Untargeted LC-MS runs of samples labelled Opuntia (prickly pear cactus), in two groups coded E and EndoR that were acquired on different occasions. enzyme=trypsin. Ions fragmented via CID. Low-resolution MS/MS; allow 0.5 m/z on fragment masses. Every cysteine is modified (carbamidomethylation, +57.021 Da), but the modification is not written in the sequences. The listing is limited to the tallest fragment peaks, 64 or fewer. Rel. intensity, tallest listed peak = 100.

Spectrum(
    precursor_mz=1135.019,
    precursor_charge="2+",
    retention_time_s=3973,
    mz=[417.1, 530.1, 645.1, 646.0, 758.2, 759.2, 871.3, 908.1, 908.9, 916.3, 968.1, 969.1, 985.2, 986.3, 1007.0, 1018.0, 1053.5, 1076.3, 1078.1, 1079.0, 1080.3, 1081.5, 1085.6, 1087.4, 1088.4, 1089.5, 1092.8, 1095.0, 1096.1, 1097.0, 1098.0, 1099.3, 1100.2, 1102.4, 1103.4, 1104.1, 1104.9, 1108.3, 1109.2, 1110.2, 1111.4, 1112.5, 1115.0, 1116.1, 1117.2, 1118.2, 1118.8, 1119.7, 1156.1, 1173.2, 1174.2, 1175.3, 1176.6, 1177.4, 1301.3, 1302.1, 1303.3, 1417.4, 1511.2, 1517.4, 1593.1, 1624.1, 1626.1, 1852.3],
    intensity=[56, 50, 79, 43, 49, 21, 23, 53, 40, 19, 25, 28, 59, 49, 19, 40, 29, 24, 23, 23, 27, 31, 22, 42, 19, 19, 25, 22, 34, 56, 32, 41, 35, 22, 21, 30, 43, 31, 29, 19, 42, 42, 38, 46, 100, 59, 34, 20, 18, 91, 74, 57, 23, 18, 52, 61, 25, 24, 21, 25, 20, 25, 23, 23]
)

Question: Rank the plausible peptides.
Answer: YACIDETDGAGMNLLDINQR (99%)

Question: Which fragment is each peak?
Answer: 417.1 [y3] | 530.1 [y4] | 645.1 [y5] | 758.2 [y6] | 871.3 [y7] | 985.2 [y8] | 1116.1 [y9] | 1173.2 [y10] | 1301.3 [y12] | 1517.4 [y14] | 1018.0 [y18^2] | 1053.5 [y19^2] | 968.1 [b8] | 1096.1 [b10] | 1511.2 [b14] | 1852.3 [b17] | 1007.0 [b9-H2O] | 1078.1 [b10-H2O] | 646.0 [y5 M+1] | 759.2 [y6 M+1] | 1174.2 [y10 M+1]

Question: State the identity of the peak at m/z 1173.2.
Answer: The peak at m/z 1173.2 belongs to y10, i.e. the last 10 residues (GMNLLDINQR), charge 1+.